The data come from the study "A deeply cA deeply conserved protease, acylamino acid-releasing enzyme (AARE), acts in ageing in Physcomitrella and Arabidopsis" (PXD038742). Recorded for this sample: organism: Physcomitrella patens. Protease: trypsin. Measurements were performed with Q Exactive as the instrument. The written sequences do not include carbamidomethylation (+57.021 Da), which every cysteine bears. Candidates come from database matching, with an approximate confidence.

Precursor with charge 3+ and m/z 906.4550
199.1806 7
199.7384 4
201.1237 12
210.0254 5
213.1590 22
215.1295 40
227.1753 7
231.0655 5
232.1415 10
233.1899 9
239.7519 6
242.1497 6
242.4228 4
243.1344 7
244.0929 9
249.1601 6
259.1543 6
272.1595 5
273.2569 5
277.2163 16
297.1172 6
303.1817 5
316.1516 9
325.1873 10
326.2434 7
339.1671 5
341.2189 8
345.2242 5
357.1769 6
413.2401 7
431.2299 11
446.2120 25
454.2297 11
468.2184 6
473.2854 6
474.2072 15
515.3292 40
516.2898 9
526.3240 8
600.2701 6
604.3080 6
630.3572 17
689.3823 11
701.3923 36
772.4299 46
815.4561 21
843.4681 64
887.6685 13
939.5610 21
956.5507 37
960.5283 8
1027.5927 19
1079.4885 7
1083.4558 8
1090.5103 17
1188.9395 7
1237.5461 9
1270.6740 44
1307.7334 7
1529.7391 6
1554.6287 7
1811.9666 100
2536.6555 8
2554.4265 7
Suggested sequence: VLIEAYDNGDM[+15.9949]PINEALAAADGILGR (high, 99%)
Mods: oxidation on M11; Molecular formula: C117H189N31O41S; Calculated monoisotopic mass: 2716.3378 Da
Peak annotations:
y9: 843.4681
y8: 772.4299
y13: 1270.6740
y5: 515.3292
y10: 956.5507
y7: 701.3923
b2: 213.1590
y11: 1027.5927
b10: 1090.5103
y6: 630.3572
b6: 689.3823
internal-PINE: 454.2297
internal-PIN: 325.1873
y2: 232.1415
b11: 1237.5461
internal-NE: 244.0929
b5: 526.3240
internal-GILG: 341.2189
internal-IE: 243.1344
internal-LI-CO: 199.1806
b3: 326.2434
internal-LI: 227.1753
internal-INE: 357.1769
y3: 345.2242
internal-INE-H2O: 339.1671